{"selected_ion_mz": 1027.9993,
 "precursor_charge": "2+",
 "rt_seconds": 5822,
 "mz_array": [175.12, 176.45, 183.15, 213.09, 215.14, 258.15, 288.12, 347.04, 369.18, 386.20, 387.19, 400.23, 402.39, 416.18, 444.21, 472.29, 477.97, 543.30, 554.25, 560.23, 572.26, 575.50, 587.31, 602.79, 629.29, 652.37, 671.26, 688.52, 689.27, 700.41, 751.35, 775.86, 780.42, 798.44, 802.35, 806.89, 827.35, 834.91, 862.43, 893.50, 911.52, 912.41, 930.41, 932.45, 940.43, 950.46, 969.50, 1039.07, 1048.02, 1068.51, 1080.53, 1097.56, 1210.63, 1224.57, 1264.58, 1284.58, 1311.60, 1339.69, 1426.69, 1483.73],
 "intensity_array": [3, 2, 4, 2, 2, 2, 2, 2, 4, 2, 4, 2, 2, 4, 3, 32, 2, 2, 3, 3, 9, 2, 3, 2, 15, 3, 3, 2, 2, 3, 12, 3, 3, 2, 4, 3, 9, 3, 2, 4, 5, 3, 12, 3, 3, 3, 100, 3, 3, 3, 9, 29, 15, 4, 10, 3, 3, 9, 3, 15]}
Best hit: (carb)-LTEGQGSEIQPGDLDPLSR, 0.99
Elemental formula: C85H139N25O34
Theoretical neutral mass: 2053.9916 Da
Explained intensity: 70%
From protein: MAX gene-associated protein (MGA, Q8IWI9)
Species: Homo sapiens
Observed mass: 2053.984 Da
Order not shown by the fragments: L1-T2, P11-D13, P16-S18
Marked peaks: {"969.50": "y9", "472.29": "y4", "1097.56": "y10", "629.29": "b6", "1210.63": "y11", "1483.73": "y14", "1339.69": "y12", "1080.53": "y10-NH3", "827.35": "b8-H2O", "572.26": "b5", "387.19": "b3", "369.18": "b3-H2O", "416.18": "int TEGQ", "554.25": "b5-H2O", "175.12": "y1", "587.31": "y5", "940.43": "b9-H2O", "700.41": "y6", "834.91": "y16++", "444.21": "b4", "1068.51": "b10-H2O", "258.15": "b2", "213.09": "int DP", "288.12": "int TEG"}

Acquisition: Taxonomy: Homo sapiens. Conditions of this sample: strain: U2OS; treatment: untreated; time: 0 h; extract: His10-SUMO-2 conjugate purification (denaturing). Digested with trypsin. These are HCD spectra.